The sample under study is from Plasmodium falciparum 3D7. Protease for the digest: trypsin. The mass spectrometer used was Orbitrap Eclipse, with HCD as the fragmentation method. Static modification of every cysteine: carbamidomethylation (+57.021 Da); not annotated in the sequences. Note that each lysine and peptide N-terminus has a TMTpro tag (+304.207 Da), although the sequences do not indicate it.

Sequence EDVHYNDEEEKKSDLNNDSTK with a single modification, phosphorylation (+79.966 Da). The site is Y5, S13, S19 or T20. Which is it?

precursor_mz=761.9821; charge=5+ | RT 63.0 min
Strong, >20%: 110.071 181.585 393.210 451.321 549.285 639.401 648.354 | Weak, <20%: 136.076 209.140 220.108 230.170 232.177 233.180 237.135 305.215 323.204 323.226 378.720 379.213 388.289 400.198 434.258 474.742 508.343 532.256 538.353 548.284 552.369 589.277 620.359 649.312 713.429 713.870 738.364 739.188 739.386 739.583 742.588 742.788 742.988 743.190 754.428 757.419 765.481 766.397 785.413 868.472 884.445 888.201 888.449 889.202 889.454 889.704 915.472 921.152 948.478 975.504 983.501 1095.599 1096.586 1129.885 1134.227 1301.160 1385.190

Placement on S13 fits y3 at 639.401, y4 at 754.428 and y5 at 868.472; placement on S19 does not. The assignment to S13 agrees with y2 at 552.369, y3 at 639.401 and y4 at 754.428, while the assignment to T20 does not. With the modification on S13 there is a fit to b7^2 at 589.277, y15^3 at 915.472 and b5 at 948.478; with it on Y5 there is not. site: S13 | peptide: EDVHYNDEEEKKS[Phospho]DLNNDSTK.

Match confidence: 99%
Marked peaks: 110.071 immonium H | 136.076 immonium Y | 209.140 internal VH-28 | 237.135 internal VH | 305.215 cleaved tag | 393.210 b4^2 | 400.198 internal VHY | 434.258 b1 | 451.321 y1 | 474.742 b5^2 | 549.285 b2 | 552.369 y2 | 589.277 b7^2 | 620.359 a3 | 639.401 y3 | 648.354 b3 | 754.428 y4 | 757.419 a4 | 785.413 b4 | 868.472 y5 | 915.472 y15^3 | 948.478 b5 | 1095.599 y7